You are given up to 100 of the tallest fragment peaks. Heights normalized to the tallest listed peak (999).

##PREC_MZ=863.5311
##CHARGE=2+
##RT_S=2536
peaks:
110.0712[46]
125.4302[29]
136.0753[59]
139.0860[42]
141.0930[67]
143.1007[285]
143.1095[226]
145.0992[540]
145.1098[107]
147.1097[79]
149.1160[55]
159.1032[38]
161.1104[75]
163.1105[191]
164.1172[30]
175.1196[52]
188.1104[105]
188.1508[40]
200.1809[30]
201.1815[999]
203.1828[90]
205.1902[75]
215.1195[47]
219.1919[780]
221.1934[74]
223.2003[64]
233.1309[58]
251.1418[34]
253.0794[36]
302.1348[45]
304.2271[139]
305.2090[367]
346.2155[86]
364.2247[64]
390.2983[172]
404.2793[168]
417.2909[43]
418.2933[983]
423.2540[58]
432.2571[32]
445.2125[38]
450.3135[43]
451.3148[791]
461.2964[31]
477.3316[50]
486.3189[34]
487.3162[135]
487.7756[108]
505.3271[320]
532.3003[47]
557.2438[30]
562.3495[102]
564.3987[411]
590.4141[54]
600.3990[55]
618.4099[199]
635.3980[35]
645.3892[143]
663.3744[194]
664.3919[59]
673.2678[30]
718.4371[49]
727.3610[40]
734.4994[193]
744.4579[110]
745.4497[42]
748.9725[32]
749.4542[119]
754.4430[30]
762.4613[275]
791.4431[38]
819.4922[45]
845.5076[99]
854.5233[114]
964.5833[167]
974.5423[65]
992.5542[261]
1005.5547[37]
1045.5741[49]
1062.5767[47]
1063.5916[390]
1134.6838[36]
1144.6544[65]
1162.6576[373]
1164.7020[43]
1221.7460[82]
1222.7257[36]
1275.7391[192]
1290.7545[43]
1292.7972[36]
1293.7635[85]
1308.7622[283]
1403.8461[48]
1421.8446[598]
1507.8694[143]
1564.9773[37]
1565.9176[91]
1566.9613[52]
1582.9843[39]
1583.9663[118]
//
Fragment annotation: {"451.31": "y1+", "564.40": "y2+", "734.50": "y4+", "964.58": "y6+", "1164.70": "y8+", "1221.75": "y9+", "1308.76": "y10+", "418.29": "b1+", "505.33": "b2+", "562.35": "b3+", "762.46": "b5+", "992.55": "b7+", "1063.59": "b8+", "1162.66": "b9+", "1275.74": "b10+", "1290.75": "y10-H2O+", "487.32": "b2-H2O+", "645.39": "b4-H2O+", "744.46": "b5-H2O+", "845.51": "b6-H2O+", "974.54": "b7-H2O+", "1045.57": "b8-H2O+", "1144.65": "b9-H2O+", "390.30": "a1+", "477.33": "a2+", "854.52": "precursor-H2O++", "302.13": "int. TEA", "305.21": "intact tag"}
Best hit: [iTRAQ8plex]-LSGTVTEAVLK[iTRAQ8plex] 0.99
Modifications: an iTRAQ 8-plex tag on the N-terminus and an iTRAQ 8-plex tag on K11 | Theoretical neutral mass: 1725.0498 Da | Matched intensity: 45% | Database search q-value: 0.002 | Source protein: Fibronectin type-III domain-containing protein (C7M84_005575, A0A3R7SUM1) | Residues: 571-581 | Precursor neutral mass: 1725.048 Da | Order taken from the database: T4-V5, T6-E7

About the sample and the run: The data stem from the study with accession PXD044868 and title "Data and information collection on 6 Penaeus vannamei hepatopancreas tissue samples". The sample originates from Penaeus vannamei. Conditions of this sample: material: hepatopancreas; treatment: white spot syndrome virus infection; time: 12 h post infection. The proteins underwent trypsin digestion. MS instrument: Q Exactive HF.